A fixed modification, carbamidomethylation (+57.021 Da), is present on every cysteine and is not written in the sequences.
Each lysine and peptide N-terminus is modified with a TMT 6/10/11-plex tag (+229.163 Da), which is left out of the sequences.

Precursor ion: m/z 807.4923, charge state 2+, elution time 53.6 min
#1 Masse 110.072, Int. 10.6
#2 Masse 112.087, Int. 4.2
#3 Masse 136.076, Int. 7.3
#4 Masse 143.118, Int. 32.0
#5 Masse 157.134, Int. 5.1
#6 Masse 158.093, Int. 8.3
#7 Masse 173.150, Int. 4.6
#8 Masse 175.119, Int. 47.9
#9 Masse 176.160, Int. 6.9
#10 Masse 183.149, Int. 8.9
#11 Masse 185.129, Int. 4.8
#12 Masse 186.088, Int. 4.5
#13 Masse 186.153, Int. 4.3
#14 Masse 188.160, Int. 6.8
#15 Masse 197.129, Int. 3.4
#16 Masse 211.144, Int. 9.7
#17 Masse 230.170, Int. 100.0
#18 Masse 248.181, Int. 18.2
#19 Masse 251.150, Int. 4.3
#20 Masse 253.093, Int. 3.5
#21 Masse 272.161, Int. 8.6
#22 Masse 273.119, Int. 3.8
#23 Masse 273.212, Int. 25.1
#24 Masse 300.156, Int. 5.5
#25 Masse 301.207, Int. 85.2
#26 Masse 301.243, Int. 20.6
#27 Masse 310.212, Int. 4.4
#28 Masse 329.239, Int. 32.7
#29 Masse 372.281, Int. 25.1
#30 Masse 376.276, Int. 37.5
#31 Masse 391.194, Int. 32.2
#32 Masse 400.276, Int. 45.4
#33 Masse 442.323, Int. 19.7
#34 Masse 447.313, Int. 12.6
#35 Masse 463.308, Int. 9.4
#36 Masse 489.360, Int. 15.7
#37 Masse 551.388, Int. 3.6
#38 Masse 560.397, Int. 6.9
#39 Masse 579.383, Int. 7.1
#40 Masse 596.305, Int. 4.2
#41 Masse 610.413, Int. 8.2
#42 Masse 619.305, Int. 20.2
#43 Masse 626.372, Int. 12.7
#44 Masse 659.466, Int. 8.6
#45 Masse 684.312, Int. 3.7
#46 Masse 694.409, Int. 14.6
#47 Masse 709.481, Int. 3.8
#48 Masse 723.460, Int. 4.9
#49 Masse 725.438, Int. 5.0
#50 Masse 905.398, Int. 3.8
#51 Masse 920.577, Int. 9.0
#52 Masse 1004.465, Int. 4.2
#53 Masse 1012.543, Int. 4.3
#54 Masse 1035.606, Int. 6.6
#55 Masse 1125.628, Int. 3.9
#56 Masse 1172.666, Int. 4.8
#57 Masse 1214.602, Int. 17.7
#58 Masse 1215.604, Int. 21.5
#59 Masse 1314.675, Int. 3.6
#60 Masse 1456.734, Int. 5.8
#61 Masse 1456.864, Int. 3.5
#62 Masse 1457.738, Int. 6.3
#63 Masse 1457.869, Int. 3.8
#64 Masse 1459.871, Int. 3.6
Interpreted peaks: 376.276 -> y1; 489.360 -> y2; 659.466 -> y4; 920.577 -> y6; 1035.606 -> y7; 1172.666 -> y8; 329.239 -> b1; 442.323 -> b2; 579.383 -> b3; 694.409 -> b4; 1012.543 -> b7; 1125.628 -> b8; 301.243 -> a1; 551.388 -> a3; 110.072 -> H immonium; 230.170 -> intact tag
Best match: VLHDNFGIIK (0.99)
Modifications: only the fixed ones
Molecular formula: C70[13C]8H126N16[15N]2O18
Explained intensity: 34%
Bonds covered: 8 of 9
Observed mass: 1612.970 Da
Order taken from the database: N5-F6
Likely also present: AVPLVGNDIDTDR (2+, m/z 807.44): 175.119 -> y1; 391.194 -> y3; 400.276 -> b2; 610.413 -> b4; 619.305 -> y5; 709.481 -> b5; 905.398 -> y8; 1004.465 -> y9; 1214.602 -> y11

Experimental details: Biological source: Synechococcus elongatus PCC 7942 = FACHB-805. Protein pellets digested with trypsin in ammonium bicarbonate/trifluoroethanol after TCEP/iodoacetamide; C18 StageTip cleanup; TMT labelling, pooled, SepPak cleanup; nanoLC C18 125 min gradient; Q Exactive HF-X, top-10 HCD. Recorded for this sample: strain: PCC 7942. Proteins were digested with trypsin.